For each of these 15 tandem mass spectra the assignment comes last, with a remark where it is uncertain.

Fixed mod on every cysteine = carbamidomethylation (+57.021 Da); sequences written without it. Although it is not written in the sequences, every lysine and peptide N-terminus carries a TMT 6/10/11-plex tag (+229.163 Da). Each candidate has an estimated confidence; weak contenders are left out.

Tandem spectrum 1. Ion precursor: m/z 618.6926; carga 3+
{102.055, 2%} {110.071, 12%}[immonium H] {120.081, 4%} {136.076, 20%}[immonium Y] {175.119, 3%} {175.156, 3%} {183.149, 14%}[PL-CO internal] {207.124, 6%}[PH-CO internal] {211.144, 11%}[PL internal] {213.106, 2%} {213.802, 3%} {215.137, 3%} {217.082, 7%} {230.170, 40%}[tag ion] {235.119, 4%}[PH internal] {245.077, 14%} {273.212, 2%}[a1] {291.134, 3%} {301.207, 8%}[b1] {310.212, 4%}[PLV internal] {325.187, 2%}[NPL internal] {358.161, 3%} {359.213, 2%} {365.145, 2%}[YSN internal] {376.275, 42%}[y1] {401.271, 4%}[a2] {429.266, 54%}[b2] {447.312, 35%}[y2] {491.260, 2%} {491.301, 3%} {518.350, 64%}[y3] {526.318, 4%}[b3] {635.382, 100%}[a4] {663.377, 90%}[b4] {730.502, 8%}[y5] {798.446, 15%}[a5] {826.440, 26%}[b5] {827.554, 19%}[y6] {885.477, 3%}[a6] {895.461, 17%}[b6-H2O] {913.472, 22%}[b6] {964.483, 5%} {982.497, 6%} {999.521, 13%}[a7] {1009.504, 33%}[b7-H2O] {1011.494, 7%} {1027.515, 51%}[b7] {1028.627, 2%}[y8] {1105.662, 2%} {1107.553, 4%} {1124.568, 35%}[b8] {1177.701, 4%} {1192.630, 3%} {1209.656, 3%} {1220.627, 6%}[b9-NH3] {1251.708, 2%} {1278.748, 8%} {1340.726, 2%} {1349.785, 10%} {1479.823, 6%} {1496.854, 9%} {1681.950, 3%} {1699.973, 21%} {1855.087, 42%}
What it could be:
1. AQPHYSNPLVAAK (prob. 99%)
PTMs: only the fixed ones; Share of listed intensity explained: 80%; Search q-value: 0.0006

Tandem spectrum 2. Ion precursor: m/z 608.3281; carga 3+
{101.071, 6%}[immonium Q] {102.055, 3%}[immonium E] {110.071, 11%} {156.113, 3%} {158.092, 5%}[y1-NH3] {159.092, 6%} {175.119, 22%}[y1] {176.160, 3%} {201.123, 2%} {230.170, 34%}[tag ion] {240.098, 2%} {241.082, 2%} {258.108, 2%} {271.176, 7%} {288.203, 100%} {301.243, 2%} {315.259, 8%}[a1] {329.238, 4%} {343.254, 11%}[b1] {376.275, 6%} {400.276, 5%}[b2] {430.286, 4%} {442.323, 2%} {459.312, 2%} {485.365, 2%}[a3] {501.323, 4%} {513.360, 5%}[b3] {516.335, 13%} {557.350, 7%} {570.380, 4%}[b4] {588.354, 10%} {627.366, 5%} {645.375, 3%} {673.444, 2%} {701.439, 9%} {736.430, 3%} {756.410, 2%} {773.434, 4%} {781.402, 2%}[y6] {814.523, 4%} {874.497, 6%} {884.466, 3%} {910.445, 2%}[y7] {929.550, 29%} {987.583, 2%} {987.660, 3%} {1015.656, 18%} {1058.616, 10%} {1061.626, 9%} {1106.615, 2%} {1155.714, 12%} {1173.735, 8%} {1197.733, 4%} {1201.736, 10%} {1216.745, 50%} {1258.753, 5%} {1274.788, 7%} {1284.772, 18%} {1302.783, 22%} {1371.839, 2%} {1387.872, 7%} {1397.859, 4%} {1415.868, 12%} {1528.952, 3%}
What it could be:
1. LGIGQSQEMNTLFR (prob. 85%)
PTMs: only the fixed ones; Share of listed intensity explained: 19%; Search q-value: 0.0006

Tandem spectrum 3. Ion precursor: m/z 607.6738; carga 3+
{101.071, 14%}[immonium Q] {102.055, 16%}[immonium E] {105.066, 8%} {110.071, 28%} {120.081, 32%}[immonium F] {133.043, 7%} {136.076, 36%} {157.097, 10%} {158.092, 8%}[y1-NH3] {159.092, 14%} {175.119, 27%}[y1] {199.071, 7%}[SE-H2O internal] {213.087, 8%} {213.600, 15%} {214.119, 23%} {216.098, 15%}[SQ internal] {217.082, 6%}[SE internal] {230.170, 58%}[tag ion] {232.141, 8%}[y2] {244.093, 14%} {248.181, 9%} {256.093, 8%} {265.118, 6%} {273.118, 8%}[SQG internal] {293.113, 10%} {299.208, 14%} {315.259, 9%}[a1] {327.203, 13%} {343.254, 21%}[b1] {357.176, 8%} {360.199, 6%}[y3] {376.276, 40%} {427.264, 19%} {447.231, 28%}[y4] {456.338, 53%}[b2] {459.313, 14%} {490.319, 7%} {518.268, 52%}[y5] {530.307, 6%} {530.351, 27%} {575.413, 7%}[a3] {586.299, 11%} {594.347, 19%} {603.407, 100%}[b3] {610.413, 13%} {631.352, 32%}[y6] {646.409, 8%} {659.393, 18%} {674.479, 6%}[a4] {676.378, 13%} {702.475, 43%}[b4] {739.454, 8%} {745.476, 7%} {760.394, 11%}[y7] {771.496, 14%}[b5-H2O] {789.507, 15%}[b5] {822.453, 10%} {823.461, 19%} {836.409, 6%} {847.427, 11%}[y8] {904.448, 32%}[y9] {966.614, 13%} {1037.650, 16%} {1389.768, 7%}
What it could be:
1. ILFVSQGSEIASQGR (prob. 99%)
PTMs: only the fixed ones; Share of listed intensity explained: 55%; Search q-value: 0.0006

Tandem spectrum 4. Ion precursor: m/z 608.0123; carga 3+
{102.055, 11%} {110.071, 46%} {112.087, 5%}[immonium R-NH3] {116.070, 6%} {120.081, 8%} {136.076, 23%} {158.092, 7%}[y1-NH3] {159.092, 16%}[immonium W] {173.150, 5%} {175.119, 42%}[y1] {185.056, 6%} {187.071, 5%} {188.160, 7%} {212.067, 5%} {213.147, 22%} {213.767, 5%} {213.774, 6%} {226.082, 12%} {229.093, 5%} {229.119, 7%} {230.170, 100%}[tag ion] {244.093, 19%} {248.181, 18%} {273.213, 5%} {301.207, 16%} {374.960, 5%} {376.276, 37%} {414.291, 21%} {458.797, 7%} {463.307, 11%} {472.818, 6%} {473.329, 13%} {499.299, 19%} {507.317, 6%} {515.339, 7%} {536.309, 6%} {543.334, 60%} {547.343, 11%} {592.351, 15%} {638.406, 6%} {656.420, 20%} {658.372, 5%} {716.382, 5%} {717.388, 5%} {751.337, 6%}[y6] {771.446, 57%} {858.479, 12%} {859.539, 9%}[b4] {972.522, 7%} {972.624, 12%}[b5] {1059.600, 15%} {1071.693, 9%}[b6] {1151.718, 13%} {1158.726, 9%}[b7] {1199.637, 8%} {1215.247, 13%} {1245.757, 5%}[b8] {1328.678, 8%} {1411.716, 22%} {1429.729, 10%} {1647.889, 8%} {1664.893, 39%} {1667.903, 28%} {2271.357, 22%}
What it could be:
1. NKTGLVSSTWDR (prob. 90%)
PTMs: only the fixed ones; Share of listed intensity explained: 22%; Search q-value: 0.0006

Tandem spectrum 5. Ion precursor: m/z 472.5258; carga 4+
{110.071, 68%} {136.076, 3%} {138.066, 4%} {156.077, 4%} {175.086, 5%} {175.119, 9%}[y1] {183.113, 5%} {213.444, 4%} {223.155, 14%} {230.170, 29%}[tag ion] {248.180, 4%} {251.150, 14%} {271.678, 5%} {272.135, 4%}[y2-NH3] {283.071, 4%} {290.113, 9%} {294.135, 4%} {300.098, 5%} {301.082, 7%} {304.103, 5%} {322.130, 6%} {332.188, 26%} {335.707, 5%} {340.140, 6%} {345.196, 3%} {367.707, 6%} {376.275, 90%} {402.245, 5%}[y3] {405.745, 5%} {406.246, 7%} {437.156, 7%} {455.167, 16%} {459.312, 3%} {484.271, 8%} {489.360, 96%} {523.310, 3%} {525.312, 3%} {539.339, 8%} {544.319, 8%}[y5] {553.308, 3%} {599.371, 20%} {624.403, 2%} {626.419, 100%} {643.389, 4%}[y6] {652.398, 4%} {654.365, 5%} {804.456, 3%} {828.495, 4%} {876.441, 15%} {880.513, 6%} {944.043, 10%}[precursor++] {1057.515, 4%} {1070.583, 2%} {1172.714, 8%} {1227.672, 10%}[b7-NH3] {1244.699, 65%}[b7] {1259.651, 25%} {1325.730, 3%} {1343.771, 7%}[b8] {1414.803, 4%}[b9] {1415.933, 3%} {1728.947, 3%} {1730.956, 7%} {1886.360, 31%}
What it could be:
1. REKAEGDVAALNR (prob. 90%)
PTMs: only the fixed ones; Share of listed intensity explained: 18%; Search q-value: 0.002

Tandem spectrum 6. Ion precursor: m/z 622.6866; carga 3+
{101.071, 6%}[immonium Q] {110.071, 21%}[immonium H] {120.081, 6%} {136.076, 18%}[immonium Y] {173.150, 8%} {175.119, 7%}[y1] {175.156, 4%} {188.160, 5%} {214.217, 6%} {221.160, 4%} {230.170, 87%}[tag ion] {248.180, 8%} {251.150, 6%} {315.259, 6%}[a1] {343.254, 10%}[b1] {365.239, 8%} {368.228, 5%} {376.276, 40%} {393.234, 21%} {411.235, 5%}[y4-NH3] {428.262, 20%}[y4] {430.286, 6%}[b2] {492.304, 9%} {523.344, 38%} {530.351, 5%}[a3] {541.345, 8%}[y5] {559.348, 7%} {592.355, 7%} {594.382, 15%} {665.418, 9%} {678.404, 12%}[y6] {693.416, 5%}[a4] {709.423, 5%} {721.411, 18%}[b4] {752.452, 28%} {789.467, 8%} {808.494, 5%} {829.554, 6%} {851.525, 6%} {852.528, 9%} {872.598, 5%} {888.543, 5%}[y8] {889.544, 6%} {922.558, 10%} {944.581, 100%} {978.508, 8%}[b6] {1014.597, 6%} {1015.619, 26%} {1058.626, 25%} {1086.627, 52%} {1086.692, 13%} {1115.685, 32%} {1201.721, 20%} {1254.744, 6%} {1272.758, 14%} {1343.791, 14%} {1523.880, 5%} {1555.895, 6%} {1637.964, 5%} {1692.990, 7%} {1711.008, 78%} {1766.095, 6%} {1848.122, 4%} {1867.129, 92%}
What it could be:
1. LSQYQEPLHLPGVR (prob. 90%)
PTMs: only the fixed ones; Share of listed intensity explained: 23%; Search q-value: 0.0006

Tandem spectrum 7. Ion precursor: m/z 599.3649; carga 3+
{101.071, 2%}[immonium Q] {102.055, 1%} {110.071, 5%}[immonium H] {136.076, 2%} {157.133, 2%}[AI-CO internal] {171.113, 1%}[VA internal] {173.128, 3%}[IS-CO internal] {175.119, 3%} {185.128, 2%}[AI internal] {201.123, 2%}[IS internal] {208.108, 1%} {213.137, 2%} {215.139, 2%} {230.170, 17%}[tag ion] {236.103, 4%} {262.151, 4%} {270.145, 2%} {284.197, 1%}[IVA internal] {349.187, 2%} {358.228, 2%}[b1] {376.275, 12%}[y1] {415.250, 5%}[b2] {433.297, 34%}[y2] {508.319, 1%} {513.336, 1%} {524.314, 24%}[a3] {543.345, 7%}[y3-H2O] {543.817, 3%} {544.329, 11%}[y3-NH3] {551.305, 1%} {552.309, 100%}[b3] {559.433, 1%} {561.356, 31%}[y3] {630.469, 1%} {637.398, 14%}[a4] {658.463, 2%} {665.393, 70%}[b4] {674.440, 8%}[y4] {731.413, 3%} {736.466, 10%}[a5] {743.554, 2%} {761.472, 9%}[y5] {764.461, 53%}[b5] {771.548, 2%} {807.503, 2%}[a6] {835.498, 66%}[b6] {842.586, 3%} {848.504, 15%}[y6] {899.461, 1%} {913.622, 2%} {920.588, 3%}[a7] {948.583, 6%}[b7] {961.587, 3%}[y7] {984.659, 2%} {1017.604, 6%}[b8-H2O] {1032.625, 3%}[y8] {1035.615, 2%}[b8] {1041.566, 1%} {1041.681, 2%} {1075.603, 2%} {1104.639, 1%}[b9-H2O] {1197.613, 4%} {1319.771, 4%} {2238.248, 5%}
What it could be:
1. QGHIVAISSIQGK (prob. 99%)
PTMs: only the fixed ones; Share of listed intensity explained: 88%; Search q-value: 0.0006

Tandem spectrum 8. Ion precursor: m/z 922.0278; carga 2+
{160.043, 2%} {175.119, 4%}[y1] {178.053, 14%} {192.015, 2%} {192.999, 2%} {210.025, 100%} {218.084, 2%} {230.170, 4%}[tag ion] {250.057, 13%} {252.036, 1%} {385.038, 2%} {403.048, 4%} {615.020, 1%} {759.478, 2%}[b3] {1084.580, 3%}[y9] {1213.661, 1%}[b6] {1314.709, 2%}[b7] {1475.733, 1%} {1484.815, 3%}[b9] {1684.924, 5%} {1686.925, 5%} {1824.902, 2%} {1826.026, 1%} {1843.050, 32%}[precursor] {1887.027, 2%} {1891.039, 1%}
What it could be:
1. GKDYYQTLGLAR (prob. 90%)
PTMs: only the fixed ones; Share of listed intensity explained: 24%; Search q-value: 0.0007

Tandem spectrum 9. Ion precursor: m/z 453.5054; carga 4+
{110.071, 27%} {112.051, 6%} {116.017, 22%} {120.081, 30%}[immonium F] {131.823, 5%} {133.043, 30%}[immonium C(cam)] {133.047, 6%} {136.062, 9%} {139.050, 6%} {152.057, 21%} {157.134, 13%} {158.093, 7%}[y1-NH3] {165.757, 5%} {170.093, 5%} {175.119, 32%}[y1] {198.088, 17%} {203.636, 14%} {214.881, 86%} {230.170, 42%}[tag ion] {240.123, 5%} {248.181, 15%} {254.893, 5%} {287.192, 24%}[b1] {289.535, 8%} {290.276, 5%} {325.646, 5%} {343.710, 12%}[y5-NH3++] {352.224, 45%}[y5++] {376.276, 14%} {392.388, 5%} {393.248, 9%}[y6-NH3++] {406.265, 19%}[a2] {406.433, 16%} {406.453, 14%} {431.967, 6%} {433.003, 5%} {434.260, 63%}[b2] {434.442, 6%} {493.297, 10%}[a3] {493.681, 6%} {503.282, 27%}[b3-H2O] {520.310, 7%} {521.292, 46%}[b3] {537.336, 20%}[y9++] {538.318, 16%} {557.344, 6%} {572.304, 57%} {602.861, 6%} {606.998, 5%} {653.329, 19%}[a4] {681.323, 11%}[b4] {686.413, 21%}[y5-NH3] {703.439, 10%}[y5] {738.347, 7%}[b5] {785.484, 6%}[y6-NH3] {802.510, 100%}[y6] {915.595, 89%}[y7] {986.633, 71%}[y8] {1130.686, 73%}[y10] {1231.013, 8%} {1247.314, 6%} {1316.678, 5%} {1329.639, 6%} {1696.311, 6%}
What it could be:
1. GFSCGSAIVGGGKR (prob. 99%)
PTMs: only the fixed ones; Share of listed intensity explained: 63%; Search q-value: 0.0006

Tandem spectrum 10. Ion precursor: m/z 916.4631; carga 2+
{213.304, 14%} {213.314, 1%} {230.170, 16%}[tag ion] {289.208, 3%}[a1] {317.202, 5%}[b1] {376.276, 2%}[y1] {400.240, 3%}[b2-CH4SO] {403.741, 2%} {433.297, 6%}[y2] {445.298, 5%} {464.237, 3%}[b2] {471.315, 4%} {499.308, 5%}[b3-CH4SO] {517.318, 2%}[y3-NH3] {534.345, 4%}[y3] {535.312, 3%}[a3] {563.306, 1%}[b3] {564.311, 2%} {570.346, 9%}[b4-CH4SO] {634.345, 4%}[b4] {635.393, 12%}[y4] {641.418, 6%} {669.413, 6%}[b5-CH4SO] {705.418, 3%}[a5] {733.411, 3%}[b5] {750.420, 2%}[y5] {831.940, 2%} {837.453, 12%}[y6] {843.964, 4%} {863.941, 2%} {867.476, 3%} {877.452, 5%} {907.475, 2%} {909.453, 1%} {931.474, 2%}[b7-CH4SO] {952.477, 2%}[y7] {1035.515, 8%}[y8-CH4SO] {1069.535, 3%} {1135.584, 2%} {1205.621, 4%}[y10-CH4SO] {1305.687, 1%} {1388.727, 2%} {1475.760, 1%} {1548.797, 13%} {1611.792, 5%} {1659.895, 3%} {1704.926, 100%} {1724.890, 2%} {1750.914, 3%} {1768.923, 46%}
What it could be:
1. SM[Oxidation]VAVM[Oxidation]DSDTTGK (prob. 99%)
PTMs: oxidation on M2 and oxidation on M6; Share of listed intensity explained: 34%; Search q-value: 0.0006

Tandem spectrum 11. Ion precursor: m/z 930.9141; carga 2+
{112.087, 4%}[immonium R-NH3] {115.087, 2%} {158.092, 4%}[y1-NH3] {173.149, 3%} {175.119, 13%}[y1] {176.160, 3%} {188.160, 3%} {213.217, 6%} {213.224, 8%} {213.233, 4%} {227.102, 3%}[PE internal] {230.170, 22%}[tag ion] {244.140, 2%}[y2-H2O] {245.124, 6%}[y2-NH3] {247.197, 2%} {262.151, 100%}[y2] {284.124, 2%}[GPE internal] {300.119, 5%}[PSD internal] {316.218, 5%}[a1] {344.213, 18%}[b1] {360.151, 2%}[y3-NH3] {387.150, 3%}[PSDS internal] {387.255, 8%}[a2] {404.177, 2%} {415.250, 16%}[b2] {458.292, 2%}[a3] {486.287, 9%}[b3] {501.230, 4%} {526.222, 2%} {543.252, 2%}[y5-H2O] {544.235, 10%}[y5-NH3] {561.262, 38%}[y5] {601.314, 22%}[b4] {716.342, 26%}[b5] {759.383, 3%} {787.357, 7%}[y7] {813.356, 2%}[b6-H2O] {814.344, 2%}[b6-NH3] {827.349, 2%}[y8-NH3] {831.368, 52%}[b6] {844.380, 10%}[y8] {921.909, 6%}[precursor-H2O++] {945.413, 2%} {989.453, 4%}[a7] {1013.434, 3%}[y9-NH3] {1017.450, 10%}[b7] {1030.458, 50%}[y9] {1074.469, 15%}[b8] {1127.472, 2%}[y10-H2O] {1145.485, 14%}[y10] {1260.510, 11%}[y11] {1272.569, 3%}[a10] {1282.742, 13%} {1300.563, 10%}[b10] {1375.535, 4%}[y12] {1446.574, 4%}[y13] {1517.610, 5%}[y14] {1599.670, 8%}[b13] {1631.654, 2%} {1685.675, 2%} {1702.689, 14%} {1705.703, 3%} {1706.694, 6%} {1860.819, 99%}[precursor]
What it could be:
1. NAADDDWGPEPSDSR (prob. 99%)
PTMs: only the fixed ones; Share of listed intensity explained: 89%; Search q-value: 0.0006

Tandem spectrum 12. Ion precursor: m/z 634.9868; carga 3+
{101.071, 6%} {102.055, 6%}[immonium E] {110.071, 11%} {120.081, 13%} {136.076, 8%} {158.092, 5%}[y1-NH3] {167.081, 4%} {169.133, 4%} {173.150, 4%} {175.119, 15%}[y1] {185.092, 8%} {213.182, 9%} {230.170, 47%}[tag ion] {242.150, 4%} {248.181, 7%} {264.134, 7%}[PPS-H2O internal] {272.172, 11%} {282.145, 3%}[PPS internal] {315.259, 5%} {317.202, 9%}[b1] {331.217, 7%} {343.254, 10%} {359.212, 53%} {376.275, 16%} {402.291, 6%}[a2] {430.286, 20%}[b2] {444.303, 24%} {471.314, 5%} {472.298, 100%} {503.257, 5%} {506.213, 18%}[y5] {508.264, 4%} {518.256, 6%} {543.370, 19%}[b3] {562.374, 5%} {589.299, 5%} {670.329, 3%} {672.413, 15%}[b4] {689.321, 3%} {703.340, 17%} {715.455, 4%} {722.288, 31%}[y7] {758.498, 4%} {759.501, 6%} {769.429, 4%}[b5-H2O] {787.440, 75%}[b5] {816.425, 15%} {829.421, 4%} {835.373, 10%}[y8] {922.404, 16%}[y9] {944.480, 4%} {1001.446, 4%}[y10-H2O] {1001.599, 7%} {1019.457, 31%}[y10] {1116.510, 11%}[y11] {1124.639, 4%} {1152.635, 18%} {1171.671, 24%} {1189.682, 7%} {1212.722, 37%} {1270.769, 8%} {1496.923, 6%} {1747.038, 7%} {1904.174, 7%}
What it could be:
1. SILEDPPSISEGCGGR (prob. 99%)
PTMs: only the fixed ones; Share of listed intensity explained: 40%; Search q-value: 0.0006

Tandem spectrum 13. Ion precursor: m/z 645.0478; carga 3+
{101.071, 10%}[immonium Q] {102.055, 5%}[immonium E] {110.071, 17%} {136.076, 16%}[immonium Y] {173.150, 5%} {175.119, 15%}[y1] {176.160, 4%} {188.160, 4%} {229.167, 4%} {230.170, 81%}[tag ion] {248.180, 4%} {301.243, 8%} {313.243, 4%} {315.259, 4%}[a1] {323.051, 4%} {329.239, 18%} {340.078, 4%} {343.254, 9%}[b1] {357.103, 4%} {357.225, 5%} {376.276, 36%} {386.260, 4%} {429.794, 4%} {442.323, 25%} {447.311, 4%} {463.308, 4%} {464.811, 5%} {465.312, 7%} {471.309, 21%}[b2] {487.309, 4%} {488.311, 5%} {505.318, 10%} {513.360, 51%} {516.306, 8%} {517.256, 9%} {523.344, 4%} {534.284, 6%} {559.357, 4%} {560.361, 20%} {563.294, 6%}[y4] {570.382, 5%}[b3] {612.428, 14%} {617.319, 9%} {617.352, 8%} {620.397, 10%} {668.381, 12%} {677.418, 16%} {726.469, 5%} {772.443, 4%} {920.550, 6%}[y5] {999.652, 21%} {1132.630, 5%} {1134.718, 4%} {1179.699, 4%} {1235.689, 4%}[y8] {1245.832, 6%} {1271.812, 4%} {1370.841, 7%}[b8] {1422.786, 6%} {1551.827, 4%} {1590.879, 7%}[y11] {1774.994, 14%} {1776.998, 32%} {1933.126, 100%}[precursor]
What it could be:
1. LQVQSVEKPQYR (prob. 90%)
PTMs: only the fixed ones; Share of listed intensity explained: 38%; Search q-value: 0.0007

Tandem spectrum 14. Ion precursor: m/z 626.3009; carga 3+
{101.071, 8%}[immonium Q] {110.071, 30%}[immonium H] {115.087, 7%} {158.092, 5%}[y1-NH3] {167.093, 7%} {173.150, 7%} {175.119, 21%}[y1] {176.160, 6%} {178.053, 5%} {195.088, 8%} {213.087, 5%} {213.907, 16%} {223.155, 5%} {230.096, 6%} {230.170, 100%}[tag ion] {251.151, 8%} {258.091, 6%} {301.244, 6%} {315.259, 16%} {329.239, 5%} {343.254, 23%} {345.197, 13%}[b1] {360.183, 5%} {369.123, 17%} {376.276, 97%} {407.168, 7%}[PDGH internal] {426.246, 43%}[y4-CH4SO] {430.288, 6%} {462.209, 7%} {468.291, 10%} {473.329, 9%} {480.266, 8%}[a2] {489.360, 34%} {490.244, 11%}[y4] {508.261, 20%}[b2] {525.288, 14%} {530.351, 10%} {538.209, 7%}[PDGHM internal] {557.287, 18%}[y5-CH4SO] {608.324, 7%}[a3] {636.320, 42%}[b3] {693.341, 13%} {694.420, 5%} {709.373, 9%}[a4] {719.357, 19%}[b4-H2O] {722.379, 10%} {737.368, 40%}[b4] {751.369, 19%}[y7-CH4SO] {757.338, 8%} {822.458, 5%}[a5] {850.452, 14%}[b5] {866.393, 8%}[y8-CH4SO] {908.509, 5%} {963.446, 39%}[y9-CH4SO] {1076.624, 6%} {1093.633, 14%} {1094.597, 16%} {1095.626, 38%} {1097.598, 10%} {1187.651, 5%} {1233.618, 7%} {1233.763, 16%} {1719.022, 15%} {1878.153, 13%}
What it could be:
1. DYQTLPDGHMPAM[Oxidation]R (prob. 95%)
PTMs: oxidation on M13; Share of listed intensity explained: 48%; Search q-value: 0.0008

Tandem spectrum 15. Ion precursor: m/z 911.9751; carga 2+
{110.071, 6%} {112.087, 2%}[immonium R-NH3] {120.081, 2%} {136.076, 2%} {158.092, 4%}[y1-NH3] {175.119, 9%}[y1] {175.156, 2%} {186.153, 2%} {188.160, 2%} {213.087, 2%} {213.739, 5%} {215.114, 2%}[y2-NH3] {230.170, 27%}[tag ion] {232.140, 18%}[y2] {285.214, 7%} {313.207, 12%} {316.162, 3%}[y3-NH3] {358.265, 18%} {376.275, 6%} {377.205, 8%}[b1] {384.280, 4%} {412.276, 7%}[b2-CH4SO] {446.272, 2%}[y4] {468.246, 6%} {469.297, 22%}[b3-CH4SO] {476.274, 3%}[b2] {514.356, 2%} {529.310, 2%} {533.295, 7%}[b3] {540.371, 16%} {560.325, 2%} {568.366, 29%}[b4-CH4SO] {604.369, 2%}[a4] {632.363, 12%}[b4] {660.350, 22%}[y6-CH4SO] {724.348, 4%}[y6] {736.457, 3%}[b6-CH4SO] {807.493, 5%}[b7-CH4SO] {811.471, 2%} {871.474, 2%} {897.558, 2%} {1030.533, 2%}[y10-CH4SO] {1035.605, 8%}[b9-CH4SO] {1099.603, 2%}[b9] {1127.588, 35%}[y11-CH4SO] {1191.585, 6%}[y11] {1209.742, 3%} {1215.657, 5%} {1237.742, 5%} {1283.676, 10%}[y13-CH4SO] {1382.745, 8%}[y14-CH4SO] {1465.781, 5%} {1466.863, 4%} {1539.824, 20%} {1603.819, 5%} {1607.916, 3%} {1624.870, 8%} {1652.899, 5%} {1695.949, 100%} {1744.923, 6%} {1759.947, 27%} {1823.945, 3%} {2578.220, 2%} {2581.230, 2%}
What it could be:
1. M[Oxidation]VGVPAALDM[Oxidation]MLTGR (prob. 50%)
2. M[Oxidation]VGVPAALDMM[Oxidation]LTGR (prob. 40%)
Too few site-determining ions to place the modification firmly.

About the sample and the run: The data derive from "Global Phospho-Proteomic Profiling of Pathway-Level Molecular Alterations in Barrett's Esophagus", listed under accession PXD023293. Organism of origin: Homo sapiens. Pilot study mapping proteome and phosphoproteome changes in Barrett's esophagus lesions versus paired adjacent normal squamous tissue and biopsies from non-Barrett's patients. Two cohorts of ten biopsies each (discovery, deeply fractionated; validation, shallow) were TMT-multiplexed, with phosphopeptide enrichment. Digest: trypsin. Mass spectrometer used: Q Exactive HF-X. Fragment peaks have been charge-reduced to 1+ wherever their charge could be determined.